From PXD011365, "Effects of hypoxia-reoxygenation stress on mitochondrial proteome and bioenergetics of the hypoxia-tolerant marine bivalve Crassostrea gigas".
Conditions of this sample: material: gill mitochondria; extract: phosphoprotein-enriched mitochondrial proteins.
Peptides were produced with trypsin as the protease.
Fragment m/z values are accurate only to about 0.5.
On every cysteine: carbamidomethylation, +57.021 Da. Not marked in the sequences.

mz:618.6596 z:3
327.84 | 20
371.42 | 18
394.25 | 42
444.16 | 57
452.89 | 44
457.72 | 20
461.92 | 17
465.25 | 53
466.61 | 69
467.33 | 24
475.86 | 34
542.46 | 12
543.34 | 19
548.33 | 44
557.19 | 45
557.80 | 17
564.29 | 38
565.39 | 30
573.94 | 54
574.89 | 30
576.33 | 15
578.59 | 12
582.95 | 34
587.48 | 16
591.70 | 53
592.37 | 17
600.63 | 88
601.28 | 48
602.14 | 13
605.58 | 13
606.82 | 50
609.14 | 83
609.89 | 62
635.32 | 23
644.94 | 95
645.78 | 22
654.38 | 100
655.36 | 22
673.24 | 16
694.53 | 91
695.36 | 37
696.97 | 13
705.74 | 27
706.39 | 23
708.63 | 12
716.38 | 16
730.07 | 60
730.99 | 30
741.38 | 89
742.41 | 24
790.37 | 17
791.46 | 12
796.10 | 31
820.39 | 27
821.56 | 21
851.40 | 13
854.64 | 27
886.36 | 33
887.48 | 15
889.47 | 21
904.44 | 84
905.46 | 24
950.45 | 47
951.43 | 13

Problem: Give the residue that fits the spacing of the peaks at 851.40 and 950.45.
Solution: It works out to 99.05, which fits valine (V) (residue mass 99.07).

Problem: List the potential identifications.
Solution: YRETLTSVYSPLPAEK (confidence 99%)

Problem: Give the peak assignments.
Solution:
y6++ 327.84
y7++ 371.42
y4 444.16
y8++ 452.89
b8++ 475.86
y5 or b9++ 557.19
b10++ 600.63
a5 635.32
y6 654.38
y6 isotope 655.36
b12-H2O++ 696.97
b12++ 705.74
y7 741.38
y7 isotope 742.41
b14++ 790.37
b7 851.40
b15++ 854.64
y8 904.44
y8 isotope 905.46
b8 950.45
b8 isotope 951.43

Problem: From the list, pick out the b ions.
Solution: b7, b8, b10, b12, b14 and b15.

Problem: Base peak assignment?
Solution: Ion: y6. m/z: 654.38. Corresponds to the last 6 residues (PLPAEK), charge 1+.

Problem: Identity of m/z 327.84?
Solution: At m/z 327.84: y6++, corresponding to the last 6 residues (PLPAEK), charge 2+.